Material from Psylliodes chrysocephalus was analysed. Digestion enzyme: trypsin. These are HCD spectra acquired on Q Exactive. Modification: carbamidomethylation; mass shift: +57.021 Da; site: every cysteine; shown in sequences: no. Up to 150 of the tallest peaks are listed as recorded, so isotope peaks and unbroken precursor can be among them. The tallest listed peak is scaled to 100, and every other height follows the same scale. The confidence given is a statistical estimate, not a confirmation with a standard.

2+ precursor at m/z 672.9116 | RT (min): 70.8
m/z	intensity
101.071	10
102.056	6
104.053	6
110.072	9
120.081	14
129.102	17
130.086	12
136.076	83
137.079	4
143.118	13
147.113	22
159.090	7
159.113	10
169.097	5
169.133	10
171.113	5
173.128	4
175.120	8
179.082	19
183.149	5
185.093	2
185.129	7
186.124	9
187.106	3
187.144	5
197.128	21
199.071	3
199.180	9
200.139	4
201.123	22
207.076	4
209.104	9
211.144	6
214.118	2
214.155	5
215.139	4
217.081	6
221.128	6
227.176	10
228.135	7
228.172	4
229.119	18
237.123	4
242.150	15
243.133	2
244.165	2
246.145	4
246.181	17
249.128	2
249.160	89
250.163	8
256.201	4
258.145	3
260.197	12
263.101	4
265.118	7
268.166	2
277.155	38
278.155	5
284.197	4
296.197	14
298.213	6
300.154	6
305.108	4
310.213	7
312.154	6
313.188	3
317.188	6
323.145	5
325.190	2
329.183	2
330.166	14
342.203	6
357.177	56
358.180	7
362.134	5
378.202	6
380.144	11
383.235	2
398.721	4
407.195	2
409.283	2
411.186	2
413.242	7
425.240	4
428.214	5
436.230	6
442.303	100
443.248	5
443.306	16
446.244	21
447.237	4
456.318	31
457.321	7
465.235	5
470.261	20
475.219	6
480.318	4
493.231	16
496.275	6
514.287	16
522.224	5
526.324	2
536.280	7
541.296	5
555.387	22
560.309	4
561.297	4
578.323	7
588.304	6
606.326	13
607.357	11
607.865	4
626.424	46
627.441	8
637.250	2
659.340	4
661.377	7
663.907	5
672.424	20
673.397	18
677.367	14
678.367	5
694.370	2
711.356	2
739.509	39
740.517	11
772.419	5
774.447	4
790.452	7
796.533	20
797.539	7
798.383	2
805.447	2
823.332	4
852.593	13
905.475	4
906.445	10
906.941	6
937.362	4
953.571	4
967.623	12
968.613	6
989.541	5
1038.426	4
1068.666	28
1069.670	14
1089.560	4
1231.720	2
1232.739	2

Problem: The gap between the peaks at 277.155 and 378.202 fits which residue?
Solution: The peaks are 101.047 apart, matching threonine (T) with residue mass 101.048.

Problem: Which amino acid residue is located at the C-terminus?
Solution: Lysine, symbol K.

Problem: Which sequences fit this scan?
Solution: IYTDLLAIPVVK (0.99)

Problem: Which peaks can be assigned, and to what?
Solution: y1-H2O = 129.10, y1-NH3 = 130.09, immonium Y = 136.08, immonium Y isotope = 137.08, y1 = 147.11, int. PV-CO = 169.13, int. IP-CO = 183.15, int. LA = 185.13, int. PV = 197.13, int. TD-H2O = 199.07, int. LL-CO = 199.18, int. DL-CO = 201.12, int. IP = 211.14, int. TD = 217.08, int. LL = 227.18, y2-H2O = 228.17, int. DL = 229.12, int. YT-CO = 237.12, y2 = 246.18, a2 = 249.16, a2 isotope = 250.16, int. YT = 265.12, b2 = 277.16, b2 isotope = 278.16, int. PVV = 296.20, int. LLA = 298.21, int. IPV = 310.21, int. TDL-H2O = 312.15, int. TDL = 330.17, int. DLL = 342.20, int. YTD-H2O = 362.13, b3 = 378.20, int. YTD = 380.14, int. IPVV = 409.28, int. DLLA = 413.24, y4 = 442.30, int. TDLL = 443.25, y4 isotope = 443.31, a4 = 465.24, b4-H2O = 475.22, b4 = 493.23, y10-NH3++ = 526.32, y5 = 555.39, b5-H2O = 588.30, y6 = 626.42, precursor-H2O++ = 663.91, y7 = 739.51, y7 isotope = 740.52, b7-H2O = 772.42, y8 = 852.59, y9 = 967.62, y10 = 1068.67, y10 isotope = 1069.67, y11 = 1231.72

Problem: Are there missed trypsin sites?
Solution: Missed sites: 0.

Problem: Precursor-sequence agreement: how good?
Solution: By calculation the m/z is 672.9105, which means an error of +1.6 ppm.